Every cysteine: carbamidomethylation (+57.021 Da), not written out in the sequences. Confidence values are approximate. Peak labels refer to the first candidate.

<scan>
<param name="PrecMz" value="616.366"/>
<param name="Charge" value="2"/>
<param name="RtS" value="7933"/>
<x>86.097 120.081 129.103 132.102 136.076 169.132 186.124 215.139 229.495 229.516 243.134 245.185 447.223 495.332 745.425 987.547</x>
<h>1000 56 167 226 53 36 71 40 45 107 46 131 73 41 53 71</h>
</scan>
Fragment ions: y(1) +L = 132.102, y(2) +L = 245.185, b(2) +GK = 186.124, b(5) +LPV = 495.332, b(7) +SY = 745.425, b(9) +IE = 987.547, int IE-CO = 215.139, int IE = 243.134, int PVSY = 447.223, imm(L/I) = 86.097, imm(Y) = 136.076
First choice: GKLPVSYIELL
Est. probability: 0.99
Elemental formula: C59H98N12O16 | Calculated mass: 1230.7224 Da | Cleavages seen: 5 of 10 | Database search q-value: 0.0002 | Source protein: SH3 domain-containing GRB2-like protein B1 (CELE_F35A5.8, Q20005) | Species: Caenorhabditis elegans | Order not fixed by the main ion series: G1-K2, L3-V5, S6-Y7, I8-E9

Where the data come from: The biological material was derived from Caenorhabditis elegans. Recorded for this sample: material: whole animals, neuronal proteins labelled by TurboID; genotype: pan-neuronal pkc-1(A160E) gain of function; pan-neuronal TurboID; time: young adult; extract: streptavidin-enriched proteins, total peptides. The protease here was trypsin. Run on Q Exactive HF, fragmented with HCD.